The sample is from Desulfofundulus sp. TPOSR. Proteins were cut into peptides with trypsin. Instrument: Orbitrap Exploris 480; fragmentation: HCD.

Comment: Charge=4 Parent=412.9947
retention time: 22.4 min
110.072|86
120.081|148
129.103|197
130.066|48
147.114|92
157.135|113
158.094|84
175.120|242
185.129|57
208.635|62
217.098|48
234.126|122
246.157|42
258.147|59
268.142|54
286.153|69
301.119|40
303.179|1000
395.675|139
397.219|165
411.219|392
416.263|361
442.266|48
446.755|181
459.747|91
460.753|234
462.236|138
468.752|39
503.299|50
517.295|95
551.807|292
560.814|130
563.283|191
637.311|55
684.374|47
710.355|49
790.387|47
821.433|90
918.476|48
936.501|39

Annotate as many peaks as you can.
y1 175.120
y2 246.157
y3 303.179
y4 416.263
y4(2+) 208.635
b2 185.129
b4 442.266
b7 684.374
b8 821.433
b8(2+) 411.219
b9(2+) 460.753
b10(2+) 517.295
b11(2+) 560.814
y1-NH3 158.094
y3-NH3 286.153
b11-H2O(2+) 551.807
a2 157.135
int(KE) 258.147
immonium H 110.072

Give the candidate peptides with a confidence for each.
1. ALKEAGNHVISIIGAR - firm, 99%

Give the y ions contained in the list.
y1, y2, y3 and y4.